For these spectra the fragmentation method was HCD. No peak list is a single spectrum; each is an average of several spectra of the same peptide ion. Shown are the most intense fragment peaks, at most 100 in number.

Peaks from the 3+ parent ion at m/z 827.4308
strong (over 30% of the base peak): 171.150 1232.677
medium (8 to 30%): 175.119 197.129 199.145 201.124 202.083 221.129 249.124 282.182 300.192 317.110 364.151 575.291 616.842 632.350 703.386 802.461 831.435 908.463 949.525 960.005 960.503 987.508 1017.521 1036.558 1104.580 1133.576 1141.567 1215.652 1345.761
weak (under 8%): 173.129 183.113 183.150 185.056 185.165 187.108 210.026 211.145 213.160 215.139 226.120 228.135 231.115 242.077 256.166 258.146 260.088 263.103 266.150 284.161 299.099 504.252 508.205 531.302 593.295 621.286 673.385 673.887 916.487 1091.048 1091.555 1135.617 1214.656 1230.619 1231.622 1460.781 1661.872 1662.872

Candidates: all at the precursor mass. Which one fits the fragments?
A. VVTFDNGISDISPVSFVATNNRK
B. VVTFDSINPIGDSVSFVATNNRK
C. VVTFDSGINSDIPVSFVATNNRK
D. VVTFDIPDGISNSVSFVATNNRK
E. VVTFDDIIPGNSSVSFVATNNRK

C, namely VVTFDSGINSDIPVSFVATNNRK. Count of matched b and y ions: 16 for A, 15 for B, 22 for C, 14 for D and 14 for E.

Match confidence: 0.99
Identified fragments: {"531.302": "y4", "266.150": "y4^2", "632.350": "y5 +T", "703.386": "y6 +A", "802.461": "y7 +V", "949.525": "y8 +F", "1036.558": "y9 +S", "1135.617": "y10 +V", "1232.677": "y11 +P", "616.842": "y11^2", "1345.761": "y12 +I", "673.385": "y12^2", "1460.781": "y13 +D", "1661.872": "y15 +NS", "831.435": "y15^2", "916.487": "y17^2 +GI", "960.005": "y18^2 +S", "1017.521": "y19^2 +D", "1091.048": "y20^2 +F", "1141.567": "y21^2 +T", "199.145": "b2 +VV", "300.192": "b3 +T", "1214.656": "y11-H2O", "1215.652": "y11-NH3", "282.182": "b3-H2O", "1230.619": "b12-H2O", "171.150": "a2", "173.129": "internal-VT-CO", "183.113": "internal-VT-H2O", "183.150": "internal-IP-CO", "187.108": "internal-VS", "197.129": "internal-PV", "201.124": "internal-VT", "202.083": "internal-NS", "211.145": "internal-IP", "221.129": "internal-TF-CO", "228.135": "internal-IN", "231.115": "internal-TF-H2O", "242.077": "internal-DSG-H2O", "249.124": "internal-TF", "258.146": "internal-SGI", "260.088": "internal-DSG", "263.103": "internal-FD", "284.161": "internal-PVS", "299.099": "internal-NSD-H2O", "317.110": "internal-NSD", "364.151": "internal-TFD", "673.887": "y12^2 13C", "960.503": "y18^2 13C", "1091.555": "y20^2 13C", "1231.622": "b12-H2O 13C", "1662.872": "y15 13C"}